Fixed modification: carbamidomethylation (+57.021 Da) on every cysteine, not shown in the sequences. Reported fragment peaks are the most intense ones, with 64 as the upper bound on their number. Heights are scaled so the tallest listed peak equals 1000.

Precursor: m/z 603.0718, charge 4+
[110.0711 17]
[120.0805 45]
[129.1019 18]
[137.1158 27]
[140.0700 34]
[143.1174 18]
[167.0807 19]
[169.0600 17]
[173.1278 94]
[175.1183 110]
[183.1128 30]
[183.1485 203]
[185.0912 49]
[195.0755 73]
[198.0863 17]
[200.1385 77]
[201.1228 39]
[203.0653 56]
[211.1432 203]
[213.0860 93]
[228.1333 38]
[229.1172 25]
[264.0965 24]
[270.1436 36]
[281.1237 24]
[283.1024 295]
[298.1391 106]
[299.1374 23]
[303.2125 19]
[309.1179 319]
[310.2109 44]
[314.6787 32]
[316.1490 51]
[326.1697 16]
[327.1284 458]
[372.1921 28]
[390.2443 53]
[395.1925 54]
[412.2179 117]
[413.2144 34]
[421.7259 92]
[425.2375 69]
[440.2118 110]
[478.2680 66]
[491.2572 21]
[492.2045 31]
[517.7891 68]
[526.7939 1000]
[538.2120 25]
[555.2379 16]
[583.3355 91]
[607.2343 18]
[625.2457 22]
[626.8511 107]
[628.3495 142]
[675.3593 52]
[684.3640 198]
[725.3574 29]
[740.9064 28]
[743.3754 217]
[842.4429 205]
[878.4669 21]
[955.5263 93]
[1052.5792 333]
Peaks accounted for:
110.0711,immonium H
173.1278,a2+
175.1183,y1+
183.1128,b2-H2O+
183.1485,internal LP-CO
200.1385,internal NL-CO
201.1228,b2+
203.0653,internal DS
211.1432,internal LP
228.1333,internal NL
229.1172,internal LN[Deamidated]
298.1391,b3-H2O+
303.2125,y2+
310.2109,internal PLV
314.6787,y5++
316.1490,b3+
372.1921,y6++
390.2443,y3+
413.2144,y7-NH3++
421.7259,y7++
425.2375,internal PLVD
478.2680,y8++
517.7891,y9-H2O++
526.7939,y9++
583.3355,y10++
626.8511,y11++
628.3495,y5+
675.3593,y12-H2O++
684.3640,y12++
740.9064,y13++
743.3754,y6+
842.4429,y7+
955.5263,y8+
1052.5792,y9+
Potential peptides:
  SLN[Deamidated]LRETNLDSLPLVDTHSKR | fairly high
  SLNLRETN[Deamidated]LDSLPLVDTHSKR | very low
The doubt is over which residue is modified.
Modified residues: deamidation on N3
Elemental formula: C102H173N31O36
Theoretical neutral mass: 2408.2660 Da
Mass error: -3.3 ppm
Share of listed intensity explained: 66%
Bond coverage: 14 of 20
Source protein: Vimentin (VIM, P08670)
Location: 420-440
Stretches of unproven order: S1-L2, L4-N8, T17-H18

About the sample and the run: Sample organism: Homo sapiens. The study asks whether the androgen dihydrotestosterone changes the proteome of primary human proximal tubular epithelial cells, compared with estradiol and control treatment. Proteomes were quantified with a spike-in SILAC standard in 4 independent experiments, and each sample was fractionated before LC-MS. Experimental condition: material: primary proximal tubular epithelial cells; method: SILAC spike-in (heavy reference), Q Exactive. Fragmentation used: HCD.